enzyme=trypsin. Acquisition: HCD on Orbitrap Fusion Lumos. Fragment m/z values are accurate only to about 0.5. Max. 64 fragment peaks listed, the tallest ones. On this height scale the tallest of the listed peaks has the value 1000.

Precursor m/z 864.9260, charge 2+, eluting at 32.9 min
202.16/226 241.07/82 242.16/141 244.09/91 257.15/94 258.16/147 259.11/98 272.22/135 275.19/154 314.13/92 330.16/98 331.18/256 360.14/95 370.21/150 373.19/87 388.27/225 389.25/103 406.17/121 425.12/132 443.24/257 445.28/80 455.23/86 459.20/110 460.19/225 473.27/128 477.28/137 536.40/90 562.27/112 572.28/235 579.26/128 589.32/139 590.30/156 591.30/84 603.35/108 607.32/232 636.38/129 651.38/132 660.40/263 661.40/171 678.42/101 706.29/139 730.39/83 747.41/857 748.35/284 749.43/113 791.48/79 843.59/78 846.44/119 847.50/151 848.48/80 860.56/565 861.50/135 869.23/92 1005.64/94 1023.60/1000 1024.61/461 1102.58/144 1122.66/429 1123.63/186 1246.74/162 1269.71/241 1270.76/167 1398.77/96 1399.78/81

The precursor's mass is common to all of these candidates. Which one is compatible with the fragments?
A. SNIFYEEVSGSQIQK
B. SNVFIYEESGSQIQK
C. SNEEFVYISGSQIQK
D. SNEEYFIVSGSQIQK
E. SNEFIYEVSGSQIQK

C
b and y ions matched in the spectrum: 7 for A, 7 for B, 17 for C, 11 for D and 10 for E.

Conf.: 99%
Annotation: 202.16 b2 | 257.15 y2-H2O | 258.16 y2-NH3 | 275.19 y2 | 314.13 b3-NH3 | 331.18 b3 | 370.21 y3-H2O | 388.27 y3 | 443.24 b4-NH3 | 460.19 b4 | 579.26 a5 | 589.32 b5-H2O | 590.30 b5-NH3 | 603.35 y5 | 607.32 b5 | 660.40 y6 | 678.42 a6 | 706.29 b6 | 730.39 y7-NH3 | 747.41 y7 | 748.35 y7 iso1 | 843.59 y8-NH3 | 860.56 y8 | 861.50 y8 iso1 | 1023.60 y9 | 1024.61 y9 iso1 | 1122.66 y10 | 1123.63 y10 iso1 | 1269.71 y11 | 1270.76 y11 iso1 | 1398.77 y12 | 1399.78 y12 iso1